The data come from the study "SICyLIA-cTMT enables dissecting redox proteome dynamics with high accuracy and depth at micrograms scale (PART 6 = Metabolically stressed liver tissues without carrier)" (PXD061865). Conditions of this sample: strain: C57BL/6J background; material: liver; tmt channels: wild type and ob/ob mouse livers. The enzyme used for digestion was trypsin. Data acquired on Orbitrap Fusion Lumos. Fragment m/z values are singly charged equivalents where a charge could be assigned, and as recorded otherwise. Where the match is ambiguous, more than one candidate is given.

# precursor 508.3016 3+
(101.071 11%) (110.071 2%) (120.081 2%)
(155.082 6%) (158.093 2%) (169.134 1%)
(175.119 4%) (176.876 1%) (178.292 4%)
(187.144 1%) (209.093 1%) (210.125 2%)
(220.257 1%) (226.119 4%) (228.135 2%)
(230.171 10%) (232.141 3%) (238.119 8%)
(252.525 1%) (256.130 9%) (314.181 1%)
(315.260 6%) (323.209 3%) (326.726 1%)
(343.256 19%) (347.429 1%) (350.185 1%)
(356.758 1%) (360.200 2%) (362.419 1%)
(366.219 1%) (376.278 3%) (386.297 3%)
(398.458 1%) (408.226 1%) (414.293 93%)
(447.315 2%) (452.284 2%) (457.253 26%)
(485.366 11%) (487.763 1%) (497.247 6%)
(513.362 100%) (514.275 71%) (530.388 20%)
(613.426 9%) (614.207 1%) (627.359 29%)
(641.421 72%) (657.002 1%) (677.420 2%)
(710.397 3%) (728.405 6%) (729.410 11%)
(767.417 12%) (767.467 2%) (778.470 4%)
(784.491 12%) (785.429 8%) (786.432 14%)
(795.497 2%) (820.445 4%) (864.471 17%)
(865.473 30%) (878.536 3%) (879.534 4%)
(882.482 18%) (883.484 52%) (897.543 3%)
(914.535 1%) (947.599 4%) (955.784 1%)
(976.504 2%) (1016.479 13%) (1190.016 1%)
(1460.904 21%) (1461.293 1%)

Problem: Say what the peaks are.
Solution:
* 175.119 = y1
* 232.141 = y2
* 360.200 = y3
* 457.253 = y4
* 514.275 = y5
* 627.359 = y6
* 314.181 = y6++
* 728.405 = y7
* 785.429 = y8
* 882.482 = y9
* 343.256 = b1
* 414.293 = b2
* 513.362 = b3
* 641.421 = b4
* 795.497 = b6
* 158.093 = y1-NH3
* 497.247 = y5-NH3
* 710.397 = y7-H2O
* 767.417 = y8-H2O
* 864.471 = y9-H2O
* 778.470 = b6-NH3
* 878.536 = b7-H2O
* 315.260 = a1
* 386.297 = a2
* 485.366 = a3
* 613.426 = a4
* 155.082 = PG internal
* 226.119 = QP internal
* 228.135 = VQ internal
* 238.119 = PGT-H2O internal
* 256.130 = PGT internal
* 101.071 = imm(Q)
* 230.171 = intact tag

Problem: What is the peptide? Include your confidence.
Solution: [TMT6plex]-IAVQPGTLGPQGR
Certainty: high

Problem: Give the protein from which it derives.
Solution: Collagen alpha-2(IV) chain (Col4a2, P08122), residues 1392 to 1404.

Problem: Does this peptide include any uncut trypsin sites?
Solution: There are none.

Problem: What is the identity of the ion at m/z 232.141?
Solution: Ion y2 is the peak at m/z 232.141: the last 2 residues (GR), charge 1+.

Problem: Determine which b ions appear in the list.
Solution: b1, b2, b3, b4 and b6.